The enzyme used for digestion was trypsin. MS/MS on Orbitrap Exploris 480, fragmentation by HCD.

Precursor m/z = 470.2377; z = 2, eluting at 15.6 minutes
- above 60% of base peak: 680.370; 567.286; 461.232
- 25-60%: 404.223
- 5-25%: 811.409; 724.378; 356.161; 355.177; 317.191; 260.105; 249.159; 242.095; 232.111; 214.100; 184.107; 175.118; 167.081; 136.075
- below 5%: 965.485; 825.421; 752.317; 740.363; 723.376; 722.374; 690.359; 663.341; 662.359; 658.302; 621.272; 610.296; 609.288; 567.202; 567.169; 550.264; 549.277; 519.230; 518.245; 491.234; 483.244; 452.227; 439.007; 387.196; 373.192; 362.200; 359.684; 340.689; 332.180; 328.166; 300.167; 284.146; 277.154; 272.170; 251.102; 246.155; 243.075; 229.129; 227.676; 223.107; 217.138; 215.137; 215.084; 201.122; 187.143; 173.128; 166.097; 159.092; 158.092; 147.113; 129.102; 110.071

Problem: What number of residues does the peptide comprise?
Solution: 8 residues long.

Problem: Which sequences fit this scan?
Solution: {"QMIYSAAR": "99%"}

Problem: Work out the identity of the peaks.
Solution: 567.286 -> y5, 461.232 -> parent-H2O 2+, 680.370 -> y6, 404.223 -> y4, 136.075 -> imm(Y), 242.095 -> b2-H2O, 232.111 -> a2, 811.409 -> y7, 260.105 -> b2, 175.118 -> y1, 317.191 -> y3, 355.177 -> b3-H2O, 356.161 -> b3-NH3, 249.159 -> int(IY-CO), 373.192 -> b3, 243.075 -> b2-NH3, 663.341 -> y6-NH3, 549.277 -> y5-H2O, 550.264 -> y5-NH3, 284.146 -> y5 2+, 246.155 -> y2, 387.196 -> y4-NH3, 229.129 -> y2-NH3, 251.102 -> int(YS), 662.359 -> y6-H2O, 300.167 -> y3-NH3, 340.689 -> y6 2+, 158.092 -> y1-NH3, 277.154 -> int(IY), 518.245 -> b4-H2O, 223.107 -> int(YS-CO), 519.230 -> b4-NH3

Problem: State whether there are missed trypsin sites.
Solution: No missed cleavages.